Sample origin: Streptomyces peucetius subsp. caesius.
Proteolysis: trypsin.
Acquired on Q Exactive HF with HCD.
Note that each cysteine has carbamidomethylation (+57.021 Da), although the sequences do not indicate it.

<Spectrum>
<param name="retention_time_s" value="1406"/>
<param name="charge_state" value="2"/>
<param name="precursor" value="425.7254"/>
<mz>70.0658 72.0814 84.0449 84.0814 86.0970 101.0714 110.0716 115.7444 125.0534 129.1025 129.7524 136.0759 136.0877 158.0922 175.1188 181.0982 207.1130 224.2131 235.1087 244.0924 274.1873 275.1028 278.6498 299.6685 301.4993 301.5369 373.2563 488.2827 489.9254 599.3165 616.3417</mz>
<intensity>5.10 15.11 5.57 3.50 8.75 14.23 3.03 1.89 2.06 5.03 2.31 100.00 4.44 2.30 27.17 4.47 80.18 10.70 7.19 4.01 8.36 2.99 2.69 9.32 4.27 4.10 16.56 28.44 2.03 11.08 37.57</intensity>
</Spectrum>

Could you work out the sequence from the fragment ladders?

Precursor: m/z 425.7254; charge: 2+; neutral mass: 849.436 Da.

Beginning at water plus a proton (19.018), read the y ions from the C-terminus:
y1 175.1188: +156.1010 = R
y2 274.1873: +99.0685 = V
y3 373.2563: +99.0690 = V
y4 488.2827: +115.0264 = D
y5 616.3417: +128.0590 = Q
From the end of the y ladder to the whole peptide (MH+): 234.10 = possibly A + Y, or F + S, or H + P

Result: <gap 234.10>QDVVR, incomplete where a mass is shown.

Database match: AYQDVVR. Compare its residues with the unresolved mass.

234.10 Da is AY, whose residues add up to 234.100.
The peptide's calculated mass is 849.434 Da.

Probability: 0.99
Fragment ions: [(136.0759, "immonium Y"), (207.1130, "a2"), (616.3417, "y5"), (488.2827, "y4"), (175.1188, "y1"), (373.2563, "y3"), (72.0814, "immonium V"), (101.0714, "immonium Q"), (599.3165, "y5-NH3"), (299.6685, "y5-H2O++"), (274.1873, "y2"), (235.1087, "b2"), (84.0449, "immonium Q-NH3"), (244.0924, "internal-QD"), (158.0922, "y1-NH3")]